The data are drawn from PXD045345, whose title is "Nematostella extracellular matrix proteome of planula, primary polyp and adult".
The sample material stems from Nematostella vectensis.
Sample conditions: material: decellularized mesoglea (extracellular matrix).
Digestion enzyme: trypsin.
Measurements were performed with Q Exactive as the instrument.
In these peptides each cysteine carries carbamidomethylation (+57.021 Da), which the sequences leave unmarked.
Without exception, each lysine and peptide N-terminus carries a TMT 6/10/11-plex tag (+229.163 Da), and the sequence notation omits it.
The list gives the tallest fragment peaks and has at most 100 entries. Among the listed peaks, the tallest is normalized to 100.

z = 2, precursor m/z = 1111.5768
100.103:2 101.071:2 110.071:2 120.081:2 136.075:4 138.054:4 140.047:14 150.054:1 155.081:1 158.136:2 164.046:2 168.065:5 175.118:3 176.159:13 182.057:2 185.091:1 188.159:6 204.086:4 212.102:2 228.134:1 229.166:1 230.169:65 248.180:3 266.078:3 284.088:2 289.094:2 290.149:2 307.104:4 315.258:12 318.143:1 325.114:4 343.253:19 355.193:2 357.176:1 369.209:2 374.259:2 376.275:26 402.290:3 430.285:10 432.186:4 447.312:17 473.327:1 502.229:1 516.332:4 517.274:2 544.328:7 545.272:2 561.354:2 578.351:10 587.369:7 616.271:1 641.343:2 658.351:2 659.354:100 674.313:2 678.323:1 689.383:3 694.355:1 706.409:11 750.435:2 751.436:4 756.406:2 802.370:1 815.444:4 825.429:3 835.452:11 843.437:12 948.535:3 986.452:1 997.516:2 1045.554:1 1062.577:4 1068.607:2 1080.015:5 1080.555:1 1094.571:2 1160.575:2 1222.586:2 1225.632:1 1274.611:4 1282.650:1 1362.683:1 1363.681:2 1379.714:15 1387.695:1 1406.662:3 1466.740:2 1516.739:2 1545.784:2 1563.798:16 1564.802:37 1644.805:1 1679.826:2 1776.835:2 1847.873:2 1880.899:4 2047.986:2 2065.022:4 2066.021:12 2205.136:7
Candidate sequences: {"LSNDPSPGYNIEQMAK": "99%"}
Molecular formula: C91[13C]8H158N22[15N]2O31S | Share of listed intensity explained: 66% | Source protein: Probable tRNA N6-adenosine threonylcarbamoyltransferase (osgep, A7SXZ6) | Protein positions: 170-185
Annotated peaks: 376.275 y1, 447.312 y2, 578.351 y3, 706.409 y4, 835.452 y5, 948.535 y6, 1062.577 y7, 1225.632 y8, 1282.650 y9, 1379.714 y10, 1466.740 y11, 1563.798 y12, 343.253 b1, 430.285 b2, 544.328 b3, 659.354 b4, 756.406 b5, 843.437 b6, 997.516 b8, 1160.575 b9, 1274.611 b10, 1387.695 b11, 1516.739 b12, 1644.805 b13, 689.383 y4-NH3, 1045.554 y7-NH3, 1362.683 y10-NH3, 1545.784 y12-H2O, 641.343 b4-H2O, 825.429 b6-H2O, 315.258 a1, 402.290 a2, 516.332 a3, 815.444 a6, 155.081 int. PG, 185.091 int. PS, 228.134 int. NI, 318.143 int. PGY, 357.176 int. NIE, 432.186 int. PGYN, 502.229 int. IEQM, 545.272 int. PGYNI, 616.271 int. PSPGYN, 674.313 int. PGYNIE, 101.071 imm(Q), 136.075 imm(Y), 230.169 intact tag